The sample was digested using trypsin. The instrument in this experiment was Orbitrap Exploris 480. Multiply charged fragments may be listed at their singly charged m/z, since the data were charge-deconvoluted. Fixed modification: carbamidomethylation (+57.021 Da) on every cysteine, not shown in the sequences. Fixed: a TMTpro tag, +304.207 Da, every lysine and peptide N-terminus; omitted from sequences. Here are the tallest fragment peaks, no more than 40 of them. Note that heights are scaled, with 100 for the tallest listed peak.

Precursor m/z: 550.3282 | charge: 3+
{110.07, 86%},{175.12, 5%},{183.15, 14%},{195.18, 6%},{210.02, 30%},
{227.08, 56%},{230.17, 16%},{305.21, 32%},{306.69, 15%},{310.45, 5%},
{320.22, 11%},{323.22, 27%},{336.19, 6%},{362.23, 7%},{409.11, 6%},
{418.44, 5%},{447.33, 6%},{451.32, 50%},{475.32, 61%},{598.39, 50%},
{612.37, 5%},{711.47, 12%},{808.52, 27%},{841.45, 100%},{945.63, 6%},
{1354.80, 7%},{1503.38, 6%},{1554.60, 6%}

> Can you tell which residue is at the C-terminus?
It is lysine (K).

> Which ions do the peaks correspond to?
y1	451.32
y2	598.39
y3	711.47
y4	808.52
b1	362.23
b2	475.32
b3	612.37
b3 2+	306.69
b5	841.45
a2	447.33
immonium H	110.07
tag ion	305.21

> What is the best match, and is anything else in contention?
* GLHNDPLFK, probability 0.99

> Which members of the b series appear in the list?
b1, b2, b3 and b5.